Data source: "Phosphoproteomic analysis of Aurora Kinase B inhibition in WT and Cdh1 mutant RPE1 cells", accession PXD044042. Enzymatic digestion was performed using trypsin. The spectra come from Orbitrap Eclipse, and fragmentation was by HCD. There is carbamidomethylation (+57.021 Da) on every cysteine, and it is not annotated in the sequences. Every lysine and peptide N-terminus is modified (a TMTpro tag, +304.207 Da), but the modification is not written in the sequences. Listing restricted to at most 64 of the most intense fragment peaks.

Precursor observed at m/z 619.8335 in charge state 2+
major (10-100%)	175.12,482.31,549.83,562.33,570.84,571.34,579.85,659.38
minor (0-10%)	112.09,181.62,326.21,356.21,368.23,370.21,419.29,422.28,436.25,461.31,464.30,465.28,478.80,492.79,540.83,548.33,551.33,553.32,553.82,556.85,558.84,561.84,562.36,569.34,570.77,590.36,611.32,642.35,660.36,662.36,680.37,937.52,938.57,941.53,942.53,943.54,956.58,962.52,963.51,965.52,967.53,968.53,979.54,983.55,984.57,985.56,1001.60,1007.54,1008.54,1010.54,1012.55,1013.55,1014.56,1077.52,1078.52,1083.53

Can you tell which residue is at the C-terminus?
It is arginine (R).

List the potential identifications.
1. RES[Phospho]PPIR [95%]

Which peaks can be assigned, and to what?
R-NH3 immonium 112.09, y(1) 175.12, y(3)-NH3 368.23, b(1) 461.31, y(4)-H2O 464.30, y(4)-NH3 465.28, y(4) 482.31, y(5)-H3PO4 551.33, a(2) 562.36, precursor-H3PO4(2+) 570.84, b(2) 590.36, precursor-NH3(2+) 611.32, b(3)-H3PO4 659.38, y(6)-H3PO4 680.37

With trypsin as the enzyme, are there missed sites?
1 in total, after R1.

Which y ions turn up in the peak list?
y1 and y4.

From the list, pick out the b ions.
b1 and b2.

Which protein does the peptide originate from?
Nuclear receptor corepressor 1 (NCOR1, O75376), residues 1320 to 1326.